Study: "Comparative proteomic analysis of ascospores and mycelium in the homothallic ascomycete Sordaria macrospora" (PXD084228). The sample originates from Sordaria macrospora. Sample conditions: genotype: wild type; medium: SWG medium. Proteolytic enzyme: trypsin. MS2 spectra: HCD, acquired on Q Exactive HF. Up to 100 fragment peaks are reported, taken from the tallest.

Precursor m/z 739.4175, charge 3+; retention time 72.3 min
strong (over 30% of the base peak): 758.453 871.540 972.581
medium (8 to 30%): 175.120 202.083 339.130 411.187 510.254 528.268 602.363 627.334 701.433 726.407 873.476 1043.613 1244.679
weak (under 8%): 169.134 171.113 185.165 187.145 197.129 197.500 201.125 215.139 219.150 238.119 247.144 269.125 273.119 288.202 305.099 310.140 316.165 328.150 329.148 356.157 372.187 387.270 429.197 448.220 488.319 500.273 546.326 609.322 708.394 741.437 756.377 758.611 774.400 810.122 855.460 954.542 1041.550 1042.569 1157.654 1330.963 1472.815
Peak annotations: 169.134 -> a2 | 171.113 -> int. LG | 175.120 -> y1 | 187.145 -> int. TL-CO | 197.129 -> b2 | 201.125 -> int. TV | 202.083 -> int. SN | 215.139 -> int. TL | 219.150 -> int. VF-CO | 247.144 -> int. VF | 273.119 -> int. SNA | 288.202 -> y2 | 310.140 -> int. PTE-H2O | 328.150 -> int. PTE | 372.187 -> int. VSNA | 387.270 -> y3 | 429.197 -> int. PTET | 448.220 -> int. FVSN | 488.319 -> y4 | 500.273 -> a5 | 510.254 -> b5-H2O | 528.268 -> b5 | 602.363 -> y5 | 609.322 -> b6-H2O | 627.334 -> b6 | 701.433 -> y6 | 708.394 -> b7-H2O | 726.407 -> b7 | 741.437 -> y7-NH3 | 758.453 -> y7 | 855.460 -> b8-H2O | 871.540 -> y8 | 873.476 -> b8 | 954.542 -> b9-H2O | 972.581 -> y9 | 1041.550 -> b10-H2O | 1043.613 -> y10 | 1157.654 -> y11 | 1244.679 -> y12 | 1472.815 -> y14-H2O
Proposed peptide: VPTETVVFVSNATLGVNTVLR (99%)
Modifications: none
Calculated monoisotopic mass: 2215.2212 Da
Intensity explained: 86%
Cleavages seen: 17 of 20
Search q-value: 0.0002